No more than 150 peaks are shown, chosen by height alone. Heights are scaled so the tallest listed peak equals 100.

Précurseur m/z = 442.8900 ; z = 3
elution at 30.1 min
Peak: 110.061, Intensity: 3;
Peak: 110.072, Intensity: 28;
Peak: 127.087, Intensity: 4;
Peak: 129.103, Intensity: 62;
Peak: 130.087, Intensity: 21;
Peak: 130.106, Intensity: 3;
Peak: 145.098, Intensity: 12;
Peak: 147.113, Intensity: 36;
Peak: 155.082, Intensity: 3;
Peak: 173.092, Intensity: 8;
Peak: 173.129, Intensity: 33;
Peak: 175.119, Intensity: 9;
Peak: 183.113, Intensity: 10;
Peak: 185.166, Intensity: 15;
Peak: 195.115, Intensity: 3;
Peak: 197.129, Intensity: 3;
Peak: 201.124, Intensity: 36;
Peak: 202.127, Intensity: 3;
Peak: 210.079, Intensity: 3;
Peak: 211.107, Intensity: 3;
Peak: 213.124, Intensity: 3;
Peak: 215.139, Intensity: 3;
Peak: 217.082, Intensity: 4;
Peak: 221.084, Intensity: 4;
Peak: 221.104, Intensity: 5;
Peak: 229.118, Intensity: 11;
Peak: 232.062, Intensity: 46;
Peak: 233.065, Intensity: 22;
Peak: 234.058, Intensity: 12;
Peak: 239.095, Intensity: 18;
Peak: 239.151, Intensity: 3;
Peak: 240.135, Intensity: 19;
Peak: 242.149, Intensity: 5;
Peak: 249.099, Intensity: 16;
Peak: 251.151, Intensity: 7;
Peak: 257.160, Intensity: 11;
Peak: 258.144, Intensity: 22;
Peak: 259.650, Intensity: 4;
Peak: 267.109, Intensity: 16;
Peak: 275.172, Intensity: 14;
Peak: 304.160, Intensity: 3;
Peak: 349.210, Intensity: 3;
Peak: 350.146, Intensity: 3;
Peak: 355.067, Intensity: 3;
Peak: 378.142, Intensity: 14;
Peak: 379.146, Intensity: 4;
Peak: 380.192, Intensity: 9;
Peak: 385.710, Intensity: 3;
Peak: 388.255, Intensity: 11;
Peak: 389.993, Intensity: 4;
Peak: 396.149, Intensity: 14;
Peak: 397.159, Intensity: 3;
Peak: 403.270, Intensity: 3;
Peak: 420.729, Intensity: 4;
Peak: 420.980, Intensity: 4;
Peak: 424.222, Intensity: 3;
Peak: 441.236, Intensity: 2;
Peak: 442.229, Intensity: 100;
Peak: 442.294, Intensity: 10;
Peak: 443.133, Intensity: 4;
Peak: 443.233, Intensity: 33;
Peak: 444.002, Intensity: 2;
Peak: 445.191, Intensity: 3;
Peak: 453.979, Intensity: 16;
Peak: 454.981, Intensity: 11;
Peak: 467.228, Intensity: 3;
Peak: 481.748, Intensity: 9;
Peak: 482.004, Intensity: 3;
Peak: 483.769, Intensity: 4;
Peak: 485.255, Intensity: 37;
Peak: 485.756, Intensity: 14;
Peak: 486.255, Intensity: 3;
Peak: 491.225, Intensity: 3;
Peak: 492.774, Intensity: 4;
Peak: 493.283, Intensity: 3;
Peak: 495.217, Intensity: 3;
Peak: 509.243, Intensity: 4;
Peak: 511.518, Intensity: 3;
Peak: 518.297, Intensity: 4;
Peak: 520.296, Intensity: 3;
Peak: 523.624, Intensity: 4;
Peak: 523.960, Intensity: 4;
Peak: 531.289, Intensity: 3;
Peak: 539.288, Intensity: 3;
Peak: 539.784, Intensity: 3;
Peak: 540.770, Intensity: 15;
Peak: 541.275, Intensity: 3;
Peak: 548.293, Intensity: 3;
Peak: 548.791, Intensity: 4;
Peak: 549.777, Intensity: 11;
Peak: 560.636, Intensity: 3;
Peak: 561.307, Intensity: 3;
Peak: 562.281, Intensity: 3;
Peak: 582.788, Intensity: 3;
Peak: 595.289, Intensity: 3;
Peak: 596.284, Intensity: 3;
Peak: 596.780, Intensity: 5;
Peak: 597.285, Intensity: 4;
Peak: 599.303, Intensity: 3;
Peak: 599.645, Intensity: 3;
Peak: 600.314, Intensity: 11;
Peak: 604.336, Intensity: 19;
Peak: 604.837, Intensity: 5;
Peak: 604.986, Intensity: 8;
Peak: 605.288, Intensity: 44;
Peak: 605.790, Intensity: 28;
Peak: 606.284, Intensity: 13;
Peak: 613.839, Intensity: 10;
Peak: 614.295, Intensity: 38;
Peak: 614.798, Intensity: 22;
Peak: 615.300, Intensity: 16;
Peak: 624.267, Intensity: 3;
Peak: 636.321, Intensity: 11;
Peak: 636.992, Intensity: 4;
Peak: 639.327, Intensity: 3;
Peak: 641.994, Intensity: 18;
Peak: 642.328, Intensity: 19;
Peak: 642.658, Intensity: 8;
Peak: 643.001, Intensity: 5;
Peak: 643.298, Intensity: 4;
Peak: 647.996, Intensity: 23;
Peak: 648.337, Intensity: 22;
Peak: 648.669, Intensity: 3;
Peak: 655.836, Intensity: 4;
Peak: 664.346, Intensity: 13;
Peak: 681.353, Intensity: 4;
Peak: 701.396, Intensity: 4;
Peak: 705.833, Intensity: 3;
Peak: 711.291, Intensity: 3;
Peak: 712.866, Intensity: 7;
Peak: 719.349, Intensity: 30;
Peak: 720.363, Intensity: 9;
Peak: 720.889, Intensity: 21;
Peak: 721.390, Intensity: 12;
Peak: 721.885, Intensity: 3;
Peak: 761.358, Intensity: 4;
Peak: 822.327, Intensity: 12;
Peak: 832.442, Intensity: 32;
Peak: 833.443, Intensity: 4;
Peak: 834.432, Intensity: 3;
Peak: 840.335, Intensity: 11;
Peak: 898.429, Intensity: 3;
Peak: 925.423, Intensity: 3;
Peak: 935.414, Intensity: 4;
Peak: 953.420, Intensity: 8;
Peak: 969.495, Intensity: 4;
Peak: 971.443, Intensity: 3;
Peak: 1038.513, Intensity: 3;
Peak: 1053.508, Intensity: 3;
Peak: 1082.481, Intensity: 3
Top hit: VEEHLDSEIQK - 99%
Chemical formula: C56H91N15O22
Calculated mass: 1325.6463 Da
Mass error: +1.4 ppm
Bonds covered: 9 of 10
Source protein: Thioredoxin domain-containing protein 9 (TXNDC9, O14530)
Residues: 25-35
Organism: Homo sapiens
Neutral mass: 1325.648 Da
Identified fragments:
  110.072 Imm-H
  129.103 y1-H2O
  130.087 y1-NH3
  130.106 y1-H2O M+1
  147.113 y1
  201.124 a2
  202.127 a2 M+1
  211.107 b2-H2O
  229.118 b2
  257.160 y2-H2O
  258.144 y2-NH3
  275.172 y2
  378.142 int. EEH-H2O
  379.146 int. EEH-H2O M+1
  380.192 int. EHL
  388.255 y3
  396.149 int. EEH
  445.191 int. LDSE
  467.228 a4
  485.255 y8²⁺
  485.756 y8²⁺ M+1
  486.255 y8²⁺ M+2
  495.217 b4
  540.770 y9-H2O²⁺
  541.275 y9-H2O²⁺ M+1
  549.777 y9²⁺
  604.336 y5
  605.288 y10-H2O²⁺
  605.790 y10-H2O²⁺ M+1
  614.295 y10²⁺
  614.798 y10²⁺ M+1
  615.300 y10²⁺ M+2
  719.349 y6
  832.442 y7
  833.443 y7 M+1
  969.495 y8

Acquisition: Sample: Homo sapiens. The method of fragmentation was HCD.